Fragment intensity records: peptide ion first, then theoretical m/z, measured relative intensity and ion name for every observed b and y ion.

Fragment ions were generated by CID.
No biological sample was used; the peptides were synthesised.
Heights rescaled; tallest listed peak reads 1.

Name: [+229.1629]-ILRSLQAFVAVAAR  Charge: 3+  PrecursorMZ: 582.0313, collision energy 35
175.1190/0.06 y1
306.7234/0.12 b3++
317.1932/0.06 y3
343.2543/0.06 b1
350.2394/0.06 b4++
406.7814/0.06 b5++
416.2616/0.19 y4
456.3383/0.19 b2
470.8107/0.19 b6++
487.2987/0.44 y5
506.3293/0.25 b7++
523.3113/0.06 y10++
566.8273/0.69 y11++
586.3671/0.12 y6
629.3976/0.44 b9++
664.9162/1.00 b10++
701.4199/0.25 y13++
714.4504/0.31 b11++
733.4355/0.25 y7
749.9690/0.75 b12++
785.4875/0.25 b13++
804.4727/0.19 y8

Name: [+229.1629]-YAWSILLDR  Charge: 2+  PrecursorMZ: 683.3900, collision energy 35
290.1459/0.03 y2
393.2336/0.38 b1
403.2299/0.05 y3
464.2707/0.34 b2
516.3140/0.09 y4
629.3981/0.17 y5
650.3500/0.24 b3
716.4301/0.23 y6
737.3820/0.29 b4
850.4661/0.53 b5
902.5094/0.38 y7
963.5501/0.49 b6
973.5466/0.55 y8
1076.6342/0.18 b7
1191.6611/1.00 b8

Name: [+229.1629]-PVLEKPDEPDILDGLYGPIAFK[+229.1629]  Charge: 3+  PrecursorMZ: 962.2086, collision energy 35
376.2757/0.21 y1
398.7601/0.01 b5++
402.7627/0.05 y5++
504.8000/0.02 b7++
512.8051/0.06 y7++
523.3442/0.20 y2
569.3471/0.01 y8++
594.3813/0.20 y3
597.8578/0.05 y9++
617.8477/0.01 b9++
655.3713/0.02 y10++
668.4180/0.03 b4
675.3611/0.06 b10++
707.4653/0.04 y4
711.9133/0.05 y11++
731.9032/0.07 b11++
768.4554/0.03 y12++
788.4452/0.14 b12++
796.5130/0.21 b5
804.5181/0.67 y5
845.9587/0.19 b13++
861.5396/1.00 y6
874.4694/0.26 b14++
893.5658/0.05 b6
931.0115/0.90 b15++
939.0165/0.08 y15++
996.5300/0.03 y16++
1008.5927/0.10 b7
1012.5431/0.73 b16++
1024.6029/0.50 y7
1041.0538/0.75 b17++
1045.0564/0.07 y17++
1089.5802/0.04 b18++
1109.1039/0.03 y18++
1137.6869/0.18 y8
1146.1223/0.10 b19++
1173.6251/0.02 y19++
1181.6409/0.25 b20++
1194.7084/0.11 y9
1230.1672/0.05 y20++
1234.6881/0.02 b9
1255.1750/0.10 b21++
1279.7014/0.05 y21++
1309.7354/0.09 y10
1349.7150/0.03 b10
1422.8195/0.06 y11
1462.7991/0.02 b11
1535.9034/0.03 y12
1575.8832/0.03 b12
1690.9100/0.02 b13
1747.9832/0.02 y14
1861.0156/0.04 b15